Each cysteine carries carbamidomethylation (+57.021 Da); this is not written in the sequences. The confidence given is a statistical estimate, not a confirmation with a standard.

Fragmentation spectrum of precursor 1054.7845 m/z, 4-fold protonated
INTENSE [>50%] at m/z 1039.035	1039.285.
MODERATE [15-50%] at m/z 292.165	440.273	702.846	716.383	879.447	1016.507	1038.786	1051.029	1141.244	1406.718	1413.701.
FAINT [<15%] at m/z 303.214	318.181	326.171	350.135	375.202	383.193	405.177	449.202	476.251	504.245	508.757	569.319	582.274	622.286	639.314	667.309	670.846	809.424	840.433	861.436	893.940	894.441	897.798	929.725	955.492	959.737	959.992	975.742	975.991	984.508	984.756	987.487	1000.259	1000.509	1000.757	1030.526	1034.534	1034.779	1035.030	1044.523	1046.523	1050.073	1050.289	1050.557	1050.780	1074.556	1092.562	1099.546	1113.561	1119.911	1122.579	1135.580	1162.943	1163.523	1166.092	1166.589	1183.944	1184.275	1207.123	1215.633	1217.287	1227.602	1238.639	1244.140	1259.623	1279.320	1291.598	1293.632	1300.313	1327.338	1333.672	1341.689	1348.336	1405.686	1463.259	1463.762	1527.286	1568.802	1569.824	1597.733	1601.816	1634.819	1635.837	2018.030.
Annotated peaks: y2 +KR = 303.214; y3 +H = 440.273; y4 +E = 569.319; y5 +F = 716.383; y6 +Y = 879.447; y7 +H = 1016.507; y7^2 = 508.757; y8^2 +M[Oxidation] = 582.274; y9 +Q = 1291.598; y10^2 +L = 702.846; y14^2 = 893.940; y21^3 = 861.436; y28^3 = 1141.244; y29^3 +K = 1183.944; y32^3 +GEY = 1300.313; y33^4 +V = 1000.259; b3 +AFV = 318.181; b4 +G = 375.202; b5 +E = 504.245; b6 +Y = 667.309; b11 = 1293.632; b12 +L = 1406.718; b14 +LD = 1634.819; b19^2 = 1122.579; b20^2 +S = 1166.092; b21^2 +V = 1215.633; b22^2 +G = 1244.140; b26^2 = 1463.259; b27^2 +Q = 1527.286; b32^3 = 1259.623; y8-CH4SO = 1099.546; y9-CH4SO = 1227.602; y10-CH4SO^2 = 670.846; y12-CH4SO = 1568.802; y17-H2O^2 = 1034.534; b19-H2O^2 = 1113.561; b21-NH3^2 = 1207.123; a5 = 476.251; a6 = 639.314; parent-CH4SO^4 = 1038.786; parent-H2O^4 = 1050.289; internal PLD = 326.171; internal GEY = 350.135; internal GPLD = 383.193; internal VGEY = 449.202; y14^2 13C = 894.441; y33^4 13C = 1000.509; y33^4 13C2 = 1000.757; y17-H2O^2 13C = 1035.030; parent-CH4SO^4 13C = 1039.035; parent-CH4SO^4 13C2 = 1039.285; b20^2 13C = 1166.589; y29^3 13C = 1184.275; b26^2 13C = 1463.762
Sequences that fit: {"AFVGEYKPTHYLLDRENPISVGPLDLQM[Oxidation]HYFEHKR": "very high, 99%"}
Chemical formula: C193H287N51O54S
Calculated monoisotopic mass: 4215.1000 Da
Share of listed intensity explained: 67%
Cleavages seen: 22 of 34
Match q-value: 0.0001
Protein match: Pyruvate flavodoxin/ferredoxin oxidoreductase domain protein (Cthe_2392, A3DI15)
Protein positions: 189-223
Taxon: Acetivibrio thermocellus
Neutral mass: 4215.109 Da
Order not fixed by the main ion series: A1-F2, P8-Y11, L13-D14, R15-I19, P23-D25, K34-R35

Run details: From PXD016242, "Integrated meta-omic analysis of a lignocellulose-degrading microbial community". The sample: organism: SEM1b microbial consortium (Ruminiclostridium thermocellum, Coprothermobacter proteolyticus, Methanothermobacter thermautotrophicus and others); material: cells from culture; medium: spruce cellulose medium; time: 23 h. The enzyme used for digestion was trypsin. Fragmentation was carried out by HCD, with Q Exactive as the instrument.